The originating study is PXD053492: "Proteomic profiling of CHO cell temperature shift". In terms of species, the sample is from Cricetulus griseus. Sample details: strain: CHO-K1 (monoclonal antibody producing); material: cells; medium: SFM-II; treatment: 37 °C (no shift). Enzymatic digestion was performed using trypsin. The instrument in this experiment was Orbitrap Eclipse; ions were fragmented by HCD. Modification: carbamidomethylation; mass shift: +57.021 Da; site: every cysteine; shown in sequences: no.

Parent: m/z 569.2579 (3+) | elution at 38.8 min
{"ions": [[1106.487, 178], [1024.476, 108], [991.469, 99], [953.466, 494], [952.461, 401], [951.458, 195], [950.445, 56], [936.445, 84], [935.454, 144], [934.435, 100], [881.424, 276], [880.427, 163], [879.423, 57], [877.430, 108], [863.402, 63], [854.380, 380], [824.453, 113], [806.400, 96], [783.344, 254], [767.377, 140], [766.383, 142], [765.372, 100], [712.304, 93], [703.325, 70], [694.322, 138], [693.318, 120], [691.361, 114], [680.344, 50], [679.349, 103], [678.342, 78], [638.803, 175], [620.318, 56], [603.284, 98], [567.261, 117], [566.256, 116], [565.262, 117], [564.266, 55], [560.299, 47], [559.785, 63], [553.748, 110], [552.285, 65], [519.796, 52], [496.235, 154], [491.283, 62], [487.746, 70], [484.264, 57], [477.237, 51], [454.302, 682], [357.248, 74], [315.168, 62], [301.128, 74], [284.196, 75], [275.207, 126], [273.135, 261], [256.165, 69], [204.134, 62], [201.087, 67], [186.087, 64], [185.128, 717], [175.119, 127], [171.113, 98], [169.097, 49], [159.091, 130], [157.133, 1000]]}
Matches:
#1 NWEAVDGDQAESEKK | 99%
PTMs: none; Explained intensity: 20%; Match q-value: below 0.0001; Observed mass: 1704.752 Da; Residues the ladder does not order: N1-W2, D8-Q9, S12-E13
Peak annotations:
y2	275.207
y4	491.283
y5	620.318
y6	691.361
y8	934.435
y9	991.469
y9 2+	496.235
y10	1106.487
y10 2+	553.748
y11 2+	603.284
y12 2+	638.803
y13 2+	703.325
b2	301.128
y13-H2O 2+	694.322
a2	273.135
Imm-W	159.091
Probable second peptide in the scan: IAVAAQNCYK/2 at m/z 569.28, with b2 185.128, b3 284.196, y5 712.304, y6 783.344, y7 854.380